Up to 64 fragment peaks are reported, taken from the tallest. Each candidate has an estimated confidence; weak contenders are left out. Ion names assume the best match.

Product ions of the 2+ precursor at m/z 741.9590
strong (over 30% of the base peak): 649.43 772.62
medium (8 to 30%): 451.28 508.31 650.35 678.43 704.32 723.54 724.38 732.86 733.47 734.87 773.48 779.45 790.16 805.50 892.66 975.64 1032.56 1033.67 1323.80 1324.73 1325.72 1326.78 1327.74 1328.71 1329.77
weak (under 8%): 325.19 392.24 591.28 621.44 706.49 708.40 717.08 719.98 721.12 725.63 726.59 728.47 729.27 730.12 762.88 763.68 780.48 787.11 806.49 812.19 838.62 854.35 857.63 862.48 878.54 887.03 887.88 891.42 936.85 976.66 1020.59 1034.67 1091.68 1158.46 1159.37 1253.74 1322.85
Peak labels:
y(1)	451.28
y(2)	508.31
y(3)	621.44
y(4)	678.43
y(5)	779.45
y(6)	892.66
y(7)	1020.59
y(8)	1091.68
b(1)	392.24
b(3)	591.28
b(4)	704.32
b(5)	805.50
b(6)	862.48
b(7)	975.64
b(8)	1032.56
prec-H2O++	732.86
y(5) isotope	780.48
b(5) isotope	806.49
b(7) isotope	976.66
b(8) isotope	1033.67
Possible sequences: {"[TMTpro]-SAQLTGLGK[TMTpro]": 0.99}
Molecular formula: C53[13C]14H117N13[15N]4O19; Mass error: -1.9 ppm; Explained intensity: 27%; Bonds covered: 8 of 8; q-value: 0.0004; Protein: Protein sidekick-2 (SDK2, Q58EX2); Location: 1260-1268; Organism: Homo sapiens; Measured neutral mass: 1481.903 Da

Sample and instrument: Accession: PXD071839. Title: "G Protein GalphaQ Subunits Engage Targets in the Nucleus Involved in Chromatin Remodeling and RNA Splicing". The sample comes from Homo sapiens. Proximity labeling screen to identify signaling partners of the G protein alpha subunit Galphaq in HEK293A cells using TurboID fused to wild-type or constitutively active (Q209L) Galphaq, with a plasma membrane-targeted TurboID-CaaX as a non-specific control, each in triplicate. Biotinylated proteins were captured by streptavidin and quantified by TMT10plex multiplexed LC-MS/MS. Sample details: strain: HEK293A; material: cells; extract: streptavidin pulldown of biotinylated proteins; multiplexed conditions: Galphaq(Q209L)-TurboID, Galphaq(wild type)-TurboID, TurboID-CaaX control. The proteins underwent trypsin digestion. Fragmentation: CID; instrument: Orbitrap Fusion. Fragment masses are of low resolution, good to about 0.5 m/z.